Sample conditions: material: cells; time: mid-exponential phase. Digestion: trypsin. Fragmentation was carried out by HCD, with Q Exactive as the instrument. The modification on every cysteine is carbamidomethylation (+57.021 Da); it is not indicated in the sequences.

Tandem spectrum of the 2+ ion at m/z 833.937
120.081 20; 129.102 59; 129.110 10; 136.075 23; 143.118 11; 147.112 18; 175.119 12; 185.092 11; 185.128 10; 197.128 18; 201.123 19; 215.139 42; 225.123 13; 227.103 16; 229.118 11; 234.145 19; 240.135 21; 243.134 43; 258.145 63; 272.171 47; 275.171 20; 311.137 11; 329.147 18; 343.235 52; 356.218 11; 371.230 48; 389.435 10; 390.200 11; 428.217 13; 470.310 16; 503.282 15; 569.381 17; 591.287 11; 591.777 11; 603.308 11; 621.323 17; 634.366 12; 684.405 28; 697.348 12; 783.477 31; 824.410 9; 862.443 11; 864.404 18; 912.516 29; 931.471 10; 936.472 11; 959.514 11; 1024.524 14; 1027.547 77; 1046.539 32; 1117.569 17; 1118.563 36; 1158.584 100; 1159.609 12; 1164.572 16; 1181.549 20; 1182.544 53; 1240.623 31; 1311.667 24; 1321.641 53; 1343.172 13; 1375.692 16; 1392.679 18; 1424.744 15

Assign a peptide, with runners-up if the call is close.
KYDTISLDEVLDQK - firm

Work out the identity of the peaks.
y1-H2O 129.10
imm. Y 136.08
y1 147.11
y2-NH3 258.15
y2 275.17
y3 390.20
y4 503.28
b5-H2O 603.31
b5 621.32
b8 936.47
y8 959.51
y9 1046.54
y10 1159.61
b10 1164.57
y12 1375.69
b12 1392.68
Further peaks fit a co-eluting peptide: GSTTYMDEVDVVVPR, 2+, precursor 834.40. Ions: y1 175.12, y2 272.17, y4 470.31, y6 684.41, y8 912.52, y9 1027.55, y10 1158.58, y11 1321.64